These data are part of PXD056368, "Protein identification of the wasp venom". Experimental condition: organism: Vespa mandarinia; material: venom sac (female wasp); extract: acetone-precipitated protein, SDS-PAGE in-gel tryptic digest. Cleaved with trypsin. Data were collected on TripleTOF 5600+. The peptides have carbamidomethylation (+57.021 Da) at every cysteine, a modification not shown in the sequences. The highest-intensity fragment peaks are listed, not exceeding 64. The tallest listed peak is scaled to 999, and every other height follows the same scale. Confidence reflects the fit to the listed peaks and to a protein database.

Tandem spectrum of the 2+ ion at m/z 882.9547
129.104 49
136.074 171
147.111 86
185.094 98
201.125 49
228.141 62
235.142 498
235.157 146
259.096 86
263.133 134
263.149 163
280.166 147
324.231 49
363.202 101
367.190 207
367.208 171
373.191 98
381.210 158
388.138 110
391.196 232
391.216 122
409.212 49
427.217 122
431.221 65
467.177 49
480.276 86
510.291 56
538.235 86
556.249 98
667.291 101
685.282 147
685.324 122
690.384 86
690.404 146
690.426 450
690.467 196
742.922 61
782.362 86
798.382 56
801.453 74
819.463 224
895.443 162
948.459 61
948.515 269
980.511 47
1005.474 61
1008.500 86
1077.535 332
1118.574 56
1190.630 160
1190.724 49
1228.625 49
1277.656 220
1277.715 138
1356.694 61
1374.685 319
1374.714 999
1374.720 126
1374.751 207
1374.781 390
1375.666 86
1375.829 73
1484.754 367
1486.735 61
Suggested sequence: YVQPSLEEEPLIGYK [99%]
Modified residues: none
Chemical formula: C82H125N17O26
Calculated monoisotopic mass: 1763.8982 Da
Bonds covered: 9 of 14
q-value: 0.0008
Ions assigned: 129.104 [y1-H2O], 136.074 [Y immonium], 147.111 [y1], 201.125 [int. SL], 235.142 [a2], 363.202 [a3], 373.191 [b3-H2O], 391.196 [b3], 427.217 [int. PSLE], 480.276 [y4], 690.426 [y6], 801.453 [y7-H2O], 819.463 [y7], 948.515 [y8], 1077.535 [y9], 1190.630 [y10], 1277.656 [y11], 1356.694 [y12-H2O], 1374.714 [y12], 1484.754 [y13-H2O]